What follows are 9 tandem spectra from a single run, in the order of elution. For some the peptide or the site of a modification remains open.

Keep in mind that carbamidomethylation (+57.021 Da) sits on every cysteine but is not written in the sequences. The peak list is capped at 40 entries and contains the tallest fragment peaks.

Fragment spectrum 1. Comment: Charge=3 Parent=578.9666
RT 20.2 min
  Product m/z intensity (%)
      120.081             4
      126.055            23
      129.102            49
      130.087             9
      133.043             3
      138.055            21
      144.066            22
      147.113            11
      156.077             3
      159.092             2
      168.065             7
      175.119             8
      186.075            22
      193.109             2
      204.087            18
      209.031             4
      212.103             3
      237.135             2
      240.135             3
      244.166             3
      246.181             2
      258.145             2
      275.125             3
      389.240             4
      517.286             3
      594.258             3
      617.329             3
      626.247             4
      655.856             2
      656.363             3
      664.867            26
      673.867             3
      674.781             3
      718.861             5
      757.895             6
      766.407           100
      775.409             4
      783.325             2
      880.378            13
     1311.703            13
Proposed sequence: no reliable match

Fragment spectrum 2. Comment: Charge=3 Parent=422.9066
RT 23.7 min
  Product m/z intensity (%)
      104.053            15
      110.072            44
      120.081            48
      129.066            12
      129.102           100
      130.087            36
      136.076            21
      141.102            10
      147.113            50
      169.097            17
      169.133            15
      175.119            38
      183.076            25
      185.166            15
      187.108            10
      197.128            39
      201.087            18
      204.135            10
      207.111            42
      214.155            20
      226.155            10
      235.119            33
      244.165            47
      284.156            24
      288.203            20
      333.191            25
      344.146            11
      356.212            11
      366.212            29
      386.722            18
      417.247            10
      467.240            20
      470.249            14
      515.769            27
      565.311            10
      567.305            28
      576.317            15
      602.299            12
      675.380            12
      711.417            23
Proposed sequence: VDDLIHEGLKK, 50%; or something else, 50%
Assignments: 129.10 y1-H2O+, 147.11 y1+, 110.07 imm H, 130.09 y1-NH3+, 711.42 y6+, 356.21 y6++, 187.11 a2+

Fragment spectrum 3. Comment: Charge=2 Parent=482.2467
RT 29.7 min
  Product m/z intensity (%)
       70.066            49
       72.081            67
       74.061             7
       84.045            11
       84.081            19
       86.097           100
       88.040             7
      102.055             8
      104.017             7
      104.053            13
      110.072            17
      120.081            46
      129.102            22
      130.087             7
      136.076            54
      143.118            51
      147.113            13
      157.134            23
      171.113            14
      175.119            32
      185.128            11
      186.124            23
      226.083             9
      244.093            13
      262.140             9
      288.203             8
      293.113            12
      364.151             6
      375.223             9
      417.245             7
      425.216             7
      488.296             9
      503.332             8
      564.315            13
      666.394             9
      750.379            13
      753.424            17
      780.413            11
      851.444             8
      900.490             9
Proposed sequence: NVFDEAIR, 35%; or something else, 65%
Assignments: 86.10 imm L/I, 72.08 imm V, 120.08 imm F, 175.12 y1+, 186.12 a2+, 750.38 y6+, 84.05 imm E-H2O, 288.20 y2+, 102.06 imm E, 88.04 imm D

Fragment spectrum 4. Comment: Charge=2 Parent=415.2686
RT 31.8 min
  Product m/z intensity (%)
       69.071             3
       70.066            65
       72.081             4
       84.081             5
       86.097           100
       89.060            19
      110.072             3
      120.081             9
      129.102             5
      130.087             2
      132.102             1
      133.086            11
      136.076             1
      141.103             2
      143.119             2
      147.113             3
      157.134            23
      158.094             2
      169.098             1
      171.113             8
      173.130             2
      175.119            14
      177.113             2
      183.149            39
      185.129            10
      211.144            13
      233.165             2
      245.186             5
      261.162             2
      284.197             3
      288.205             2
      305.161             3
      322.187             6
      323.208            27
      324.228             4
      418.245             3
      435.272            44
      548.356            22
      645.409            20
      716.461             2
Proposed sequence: IAPILFR, 90%
Assignments: 86.10 imm L/I, 70.07 imm P, 435.27 y3+, 183.15 int(PI-CO), 323.21 y5++, 157.13 a2+, 548.36 y4+, 645.41 y5+, 175.12 y1+, 211.14 int(PI), 185.13 b2+, 120.08 imm F, 322.19 y2+, 324.23 int(PIL), 418.25 y3-NH3+, 305.16 y2-NH3+, 233.17 int(LF-CO), 141.10 int(AP-CO), 158.09 y1-NH3+, 261.16 int(LF), 169.10 int(AP)

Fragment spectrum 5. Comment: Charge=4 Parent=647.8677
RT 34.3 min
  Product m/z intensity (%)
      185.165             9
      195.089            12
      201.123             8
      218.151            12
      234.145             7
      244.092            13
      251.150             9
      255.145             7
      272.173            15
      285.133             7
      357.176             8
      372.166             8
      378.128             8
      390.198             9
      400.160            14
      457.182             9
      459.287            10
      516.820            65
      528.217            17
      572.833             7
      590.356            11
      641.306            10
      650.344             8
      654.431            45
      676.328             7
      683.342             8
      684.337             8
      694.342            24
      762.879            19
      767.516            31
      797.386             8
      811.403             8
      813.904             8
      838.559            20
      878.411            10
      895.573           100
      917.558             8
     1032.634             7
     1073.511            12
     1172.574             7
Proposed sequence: none found

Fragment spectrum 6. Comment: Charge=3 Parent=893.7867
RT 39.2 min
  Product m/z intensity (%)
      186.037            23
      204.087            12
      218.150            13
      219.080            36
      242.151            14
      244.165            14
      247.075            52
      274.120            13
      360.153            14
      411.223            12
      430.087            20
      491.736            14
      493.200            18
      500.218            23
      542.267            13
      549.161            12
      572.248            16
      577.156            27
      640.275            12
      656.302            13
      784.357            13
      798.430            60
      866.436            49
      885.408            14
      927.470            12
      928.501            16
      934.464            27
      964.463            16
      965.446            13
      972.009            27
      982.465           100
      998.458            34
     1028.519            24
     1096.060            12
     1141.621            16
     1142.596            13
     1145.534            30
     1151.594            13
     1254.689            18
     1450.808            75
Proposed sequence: no peptide assigned

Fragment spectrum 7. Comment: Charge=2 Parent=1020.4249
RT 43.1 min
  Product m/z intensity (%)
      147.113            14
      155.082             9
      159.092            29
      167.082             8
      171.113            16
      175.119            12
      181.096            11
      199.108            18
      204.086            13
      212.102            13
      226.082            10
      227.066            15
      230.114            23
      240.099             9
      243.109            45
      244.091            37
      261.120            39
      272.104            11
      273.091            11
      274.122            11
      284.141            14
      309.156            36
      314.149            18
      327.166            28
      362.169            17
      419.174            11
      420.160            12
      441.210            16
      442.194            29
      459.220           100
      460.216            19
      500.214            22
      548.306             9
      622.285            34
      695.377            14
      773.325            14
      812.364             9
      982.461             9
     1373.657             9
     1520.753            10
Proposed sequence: no peptide assigned

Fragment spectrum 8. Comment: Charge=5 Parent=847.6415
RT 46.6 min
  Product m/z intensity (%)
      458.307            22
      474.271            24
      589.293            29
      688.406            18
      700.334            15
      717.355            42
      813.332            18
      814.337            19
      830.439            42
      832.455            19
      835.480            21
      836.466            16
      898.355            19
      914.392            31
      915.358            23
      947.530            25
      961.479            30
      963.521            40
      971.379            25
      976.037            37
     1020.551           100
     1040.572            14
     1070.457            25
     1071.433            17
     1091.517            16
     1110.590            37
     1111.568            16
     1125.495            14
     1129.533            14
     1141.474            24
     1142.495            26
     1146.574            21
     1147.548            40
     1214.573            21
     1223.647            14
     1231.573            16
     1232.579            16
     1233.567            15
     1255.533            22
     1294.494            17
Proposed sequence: no peptide assigned

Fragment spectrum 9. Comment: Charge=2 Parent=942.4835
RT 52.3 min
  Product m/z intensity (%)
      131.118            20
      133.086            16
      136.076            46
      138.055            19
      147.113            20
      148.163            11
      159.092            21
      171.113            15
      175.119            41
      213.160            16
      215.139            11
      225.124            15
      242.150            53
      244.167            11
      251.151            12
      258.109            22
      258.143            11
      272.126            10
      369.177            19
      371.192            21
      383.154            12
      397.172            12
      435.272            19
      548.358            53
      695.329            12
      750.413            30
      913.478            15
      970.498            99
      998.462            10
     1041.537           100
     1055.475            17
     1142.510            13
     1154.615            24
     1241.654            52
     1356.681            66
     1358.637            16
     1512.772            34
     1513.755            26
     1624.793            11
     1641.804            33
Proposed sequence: no peptide assigned

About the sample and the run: Derived from Trichuris suis. The proteins underwent trypsin digestion. Measured on Q Exactive.